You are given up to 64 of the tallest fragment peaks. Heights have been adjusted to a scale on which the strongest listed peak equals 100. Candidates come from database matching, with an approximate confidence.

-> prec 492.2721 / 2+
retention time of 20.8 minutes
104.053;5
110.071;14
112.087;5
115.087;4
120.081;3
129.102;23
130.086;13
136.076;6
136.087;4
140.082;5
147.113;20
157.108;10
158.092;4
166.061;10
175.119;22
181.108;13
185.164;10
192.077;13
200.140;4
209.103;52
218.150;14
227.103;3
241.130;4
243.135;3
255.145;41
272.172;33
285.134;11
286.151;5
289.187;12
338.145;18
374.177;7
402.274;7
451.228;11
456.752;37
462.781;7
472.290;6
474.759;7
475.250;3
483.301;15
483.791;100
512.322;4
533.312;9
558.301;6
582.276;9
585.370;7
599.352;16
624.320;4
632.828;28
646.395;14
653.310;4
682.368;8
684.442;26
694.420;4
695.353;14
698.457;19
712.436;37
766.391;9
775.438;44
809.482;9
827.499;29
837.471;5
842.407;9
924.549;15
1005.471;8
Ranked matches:
1. AHEIMLAAK, almost certain, 99%
Chemical formula: C43H74N12O12S
Monoisotopic mass: 982.5270 Da
Precursor error: +2.7 ppm
Intensity explained: 38%
Backbone bonds with an ion: 8 of 8
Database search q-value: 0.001
Species: Akkermansia muciniphila
Measured neutral mass: 982.530 Da
Termini: one end was not made by the enzyme
Order taken from the database: none
Identified fragments:
ion	m/z
b2	209.103
y7	775.438
y8^2	456.752
y1-H2O	129.102
y1	147.113
b3	338.145
b6	695.353
Imm-H	110.071
y2	218.150
y6	646.395
a2	181.108
y1-NH3	130.086
y3	289.187
b4	451.228
b7	766.391
b5	582.276
y5	533.312
internal EIM	374.177
y4	402.274
Imm-M	104.053
y2-H2O	200.140

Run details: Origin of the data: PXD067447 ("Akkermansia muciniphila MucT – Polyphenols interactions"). Organism: Akkermansia muciniphila ATCC BAA-835. The enzyme used for digestion was trypsin. Acquisition: HCD on Orbitrap Exploris 480.